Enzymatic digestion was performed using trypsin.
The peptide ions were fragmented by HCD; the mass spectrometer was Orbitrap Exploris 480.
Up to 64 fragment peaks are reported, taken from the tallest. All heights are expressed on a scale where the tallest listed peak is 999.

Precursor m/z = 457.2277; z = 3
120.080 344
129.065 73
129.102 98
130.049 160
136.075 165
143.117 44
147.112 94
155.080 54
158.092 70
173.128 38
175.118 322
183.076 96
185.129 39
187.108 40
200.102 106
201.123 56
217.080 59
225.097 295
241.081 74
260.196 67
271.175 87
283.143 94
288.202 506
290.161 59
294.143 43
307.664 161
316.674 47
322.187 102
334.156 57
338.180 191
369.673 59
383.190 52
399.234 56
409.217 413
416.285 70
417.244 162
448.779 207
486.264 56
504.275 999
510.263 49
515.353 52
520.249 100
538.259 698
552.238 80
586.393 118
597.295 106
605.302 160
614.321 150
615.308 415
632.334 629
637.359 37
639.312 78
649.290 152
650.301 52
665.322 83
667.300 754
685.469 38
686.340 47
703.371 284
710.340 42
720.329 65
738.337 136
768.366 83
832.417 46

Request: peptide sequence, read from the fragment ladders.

Precursor neutral mass is 1368.661 Da (m/z 457.2277, charge state 3+).

The y ions, taken from the C-terminus, build up from water plus a proton (19.018):
y1 175.118: +156.100 = R
y2 288.202: +113.084 = L/I
y3 417.244: +129.042 = E
y4 504.275: +87.031 = S
y5 632.334: +128.059 = Q
y6 703.371: +71.037 = A
y7 832.417: +129.046 = E
From the final y ion to the full peptide (MH+): 537.25 = a gap, left open

b-ion ladder, read starting at the N-terminus, from a single proton (1.007):
b2 225.097: +224.090 = a gap (could be H + S, in either order)
b3 338.180: +113.083 = L/I
b4 409.217: +71.037 = A
b5 538.259: +129.042 = E
b6 667.300: +129.041 = E
b7 738.337: +71.037 = A

Partial sequence: (224.090 Da)LAEEAQSELR. I and L are not distinguished.

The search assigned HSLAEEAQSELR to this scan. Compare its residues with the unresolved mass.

HS weighs 224.091, for the gap of 224.090.
Peptide mass: 1368.663 Da (calculated).

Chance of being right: 99%
Annotated peaks: 158.092 [y1-NH3], 173.128 [int SL-CO], 175.118 [y1], 185.129 [int LA], 200.102 [int AQ], 201.123 [int SL], 217.080 [int SE], 225.097 [b2], 271.175 [y2-NH3], 288.202 [y2], 307.664 [y5-H2O^2], 316.674 [y5^2], 334.156 [b6^2], 338.180 [b3], 369.673 [b7^2], 399.234 [y3-H2O], 409.217 [b4], 417.244 [y3], 486.264 [y4-H2O], 504.275 [y4], 510.263 [a5], 520.249 [b5-H2O], 538.259 [b5], 614.321 [y5-H2O], 615.308 [y5-NH3], 632.334 [y5], 649.290 [b6-H2O], 667.300 [b6], 686.340 [y6-NH3], 703.371 [y6], 710.340 [a7], 720.329 [b7-H2O], 738.337 [b7], 832.417 [y7]